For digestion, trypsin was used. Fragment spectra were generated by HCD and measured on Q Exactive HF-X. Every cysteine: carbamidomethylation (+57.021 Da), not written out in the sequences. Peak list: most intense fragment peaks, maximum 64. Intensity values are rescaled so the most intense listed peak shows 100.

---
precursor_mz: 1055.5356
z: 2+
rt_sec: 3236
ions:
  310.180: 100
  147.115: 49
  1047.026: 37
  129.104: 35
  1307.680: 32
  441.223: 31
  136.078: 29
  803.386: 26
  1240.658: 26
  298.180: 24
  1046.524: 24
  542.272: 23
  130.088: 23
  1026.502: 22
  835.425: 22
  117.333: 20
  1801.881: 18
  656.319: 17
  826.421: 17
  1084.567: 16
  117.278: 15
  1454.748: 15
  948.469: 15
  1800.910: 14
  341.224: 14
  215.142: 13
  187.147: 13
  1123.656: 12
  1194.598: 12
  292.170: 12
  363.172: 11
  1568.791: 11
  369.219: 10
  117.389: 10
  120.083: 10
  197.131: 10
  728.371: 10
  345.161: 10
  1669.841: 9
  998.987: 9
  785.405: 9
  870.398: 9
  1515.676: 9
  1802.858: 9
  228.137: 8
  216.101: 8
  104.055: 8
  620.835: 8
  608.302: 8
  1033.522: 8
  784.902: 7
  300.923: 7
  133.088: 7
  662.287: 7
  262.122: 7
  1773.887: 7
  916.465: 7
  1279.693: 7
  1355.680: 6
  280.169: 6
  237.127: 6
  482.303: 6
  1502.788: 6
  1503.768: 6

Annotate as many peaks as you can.
y1 +K (147.12); y2 +Y (310.18); y3 +M (441.22); y4 +T (542.27); y5 +N (656.32); y6 +F (803.39); y7 +I (916.47); y9 +PA (1084.57); y10 +R (1240.66); y10^2 (620.84); y11 +D (1355.68); y15^2 (948.47); y16^2 +T (998.99); b2 +LT (215.14); b5 +TYE (608.30); b7 +FD (870.40); b8 +R (1026.50); b10 +PA (1194.60); b11 +I (1307.68); b12 +F (1454.75); b13 +N (1568.79); b13^2 (784.90); b14 +T (1669.84); b14^2 (835.43); y1-H2O (129.10); y1-NH3 (130.09); y2-H2O (292.17); b2-H2O (197.13); b3-H2O (298.18); b14-H2O^2 (826.42); a2 (187.15); a11 (1279.69); p-H2O^2 (1046.52); p-NH3^2 (1047.03); internal NT (216.10); internal FN (262.12); internal FNT-H2O (345.16); internal FNT (363.17); imm M (104.06); imm F (120.08); imm Y (136.08); b13^2 13C (785.41)

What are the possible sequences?
LTTYEFDRPAIFNTMYK (prob. 99%)